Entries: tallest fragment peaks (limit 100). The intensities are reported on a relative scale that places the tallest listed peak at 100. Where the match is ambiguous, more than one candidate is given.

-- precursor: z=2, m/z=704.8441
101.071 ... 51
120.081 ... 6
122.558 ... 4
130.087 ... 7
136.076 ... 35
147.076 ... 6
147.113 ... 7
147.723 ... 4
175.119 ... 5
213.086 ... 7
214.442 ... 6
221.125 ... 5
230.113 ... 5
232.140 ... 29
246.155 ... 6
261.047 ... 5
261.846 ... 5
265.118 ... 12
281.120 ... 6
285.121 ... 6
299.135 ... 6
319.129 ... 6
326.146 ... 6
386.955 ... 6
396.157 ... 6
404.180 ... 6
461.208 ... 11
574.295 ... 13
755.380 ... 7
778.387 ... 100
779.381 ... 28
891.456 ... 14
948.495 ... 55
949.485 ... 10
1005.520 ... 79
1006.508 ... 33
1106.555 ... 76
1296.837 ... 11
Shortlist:
1. SSQTGGIGFLNDGR, 99%
Calculated monoisotopic mass: 1407.6743 Da
Precursor error: -0.4 ppm
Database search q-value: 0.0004
Neutral mass: 1407.674 Da
Peak labels: 101.071: imm. Q; 120.081: imm. F; 147.076: a2; 175.119: y1; 230.113: int QT; 232.140: y2; 285.121: b3-18; 404.180: b4; 461.208: b5; 574.295: y5; 778.387: y7; 891.456: y8; 948.495: b10; 1005.520: y10; 1106.555: y11

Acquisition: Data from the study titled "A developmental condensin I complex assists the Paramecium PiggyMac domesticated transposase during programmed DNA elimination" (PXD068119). Species sampled: Paramecium tetraurelia. The study asks how the Paramecium PiggyMac (Pgm) domesticated transposase and its PgmL partners are targeted during programmed DNA elimination. Proximity labelling proteomes of Pgm and PgmL4a revealed condensin I subunits, and immunoprecipitations of a developmental condensin tested its physical links to the cleavage machinery. Digestion: trypsin. Analysis was carried out on timsTOF Pro 2.